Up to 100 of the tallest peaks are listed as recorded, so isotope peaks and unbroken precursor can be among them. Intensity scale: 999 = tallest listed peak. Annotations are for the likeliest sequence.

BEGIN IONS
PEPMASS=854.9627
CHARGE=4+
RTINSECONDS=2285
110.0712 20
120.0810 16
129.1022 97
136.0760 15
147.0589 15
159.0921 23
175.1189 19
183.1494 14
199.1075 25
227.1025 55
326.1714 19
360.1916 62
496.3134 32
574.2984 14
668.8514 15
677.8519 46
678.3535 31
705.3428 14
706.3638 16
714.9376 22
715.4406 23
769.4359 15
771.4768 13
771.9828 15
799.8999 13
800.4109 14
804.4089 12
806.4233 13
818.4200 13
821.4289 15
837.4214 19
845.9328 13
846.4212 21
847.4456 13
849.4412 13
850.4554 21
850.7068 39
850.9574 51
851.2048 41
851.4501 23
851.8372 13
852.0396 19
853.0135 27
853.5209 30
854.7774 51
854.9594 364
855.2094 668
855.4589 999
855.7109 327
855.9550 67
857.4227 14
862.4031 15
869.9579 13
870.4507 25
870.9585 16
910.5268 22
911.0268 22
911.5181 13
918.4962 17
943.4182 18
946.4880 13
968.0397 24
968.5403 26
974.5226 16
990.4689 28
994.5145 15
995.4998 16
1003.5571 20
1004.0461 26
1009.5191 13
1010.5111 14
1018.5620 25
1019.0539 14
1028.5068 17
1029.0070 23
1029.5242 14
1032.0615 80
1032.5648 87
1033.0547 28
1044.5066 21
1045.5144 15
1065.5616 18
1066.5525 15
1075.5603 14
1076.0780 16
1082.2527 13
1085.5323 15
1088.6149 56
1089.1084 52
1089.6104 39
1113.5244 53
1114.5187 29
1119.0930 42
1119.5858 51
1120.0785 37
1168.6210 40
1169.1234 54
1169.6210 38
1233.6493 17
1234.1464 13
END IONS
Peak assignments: y(1) +R at 175.1189; y(12)++ at 714.9376; y(13)++ +I at 771.4768; y(14)++ +Y at 853.0135; y(15)++ +D at 910.5268; y(16)++ +D at 968.0397; y(17)++ +A at 1003.5571; y(18)++ +G at 1032.0615; y(19)++ +L at 1088.6149; b(8) at 943.4182; b(10) +GL at 1113.5244; b(12)++ +KL at 677.8519; b(13)++ +G at 706.3638; b(19)++ at 1044.5066; b(12)-H2O++ at 668.8514; prec-H2O++++ at 850.4554; prec-NH3++++ at 850.7068; prec++++ at 854.9594; imm F at 120.0810; imm Y at 136.0760; b(12)++ isotope at 678.3535; y(12)++ isotope at 715.4406; y(13)++ isotope at 771.9828; prec-NH3++++ isotope at 850.9574; prec-NH3++++ 2nd isotope at 851.2048; prec-NH3++++ 3rd isotope at 851.4501; y(14)++ isotope at 853.5209; prec++++ isotope at 855.2094; prec++++ 2nd isotope at 855.4589; prec++++ 3rd isotope at 855.7109; y(15)++ isotope at 911.0268; y(16)++ isotope at 968.5403; y(18)++ isotope at 1032.5648; y(19)++ isotope at 1089.1084; y(19)++ 2nd isotope at 1089.6104; b(10) isotope at 1114.5187
Peptide candidates: {"GEEEDRVQGLKLGADDYIVKPFSIRELLAR": "90%"}
Mods: none
Chemical formula: C151H246N42O48
Precursor mass error: +3.4 ppm
Backbone bonds with an ion: 12 of 29
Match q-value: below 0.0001
Species: Akkermansia muciniphila
Neutral mass: 3415.822 Da
Order not shown by the fragments: G1-Q8, G9-L10, K20-A29

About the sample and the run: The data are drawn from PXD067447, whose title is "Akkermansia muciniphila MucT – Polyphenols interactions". The sample is from Akkermansia muciniphila ATCC BAA-835. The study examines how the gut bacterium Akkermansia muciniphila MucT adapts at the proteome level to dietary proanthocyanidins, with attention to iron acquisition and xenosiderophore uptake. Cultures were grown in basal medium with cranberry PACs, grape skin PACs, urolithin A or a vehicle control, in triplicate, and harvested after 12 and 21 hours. Sample details: strain: MucT (ATCC BAA-835); material: cells; medium: basal medium; treatment: vehicle control; time: 12 h. Cleavage enzyme: trypsin. These are HCD spectra acquired on Orbitrap Exploris 480.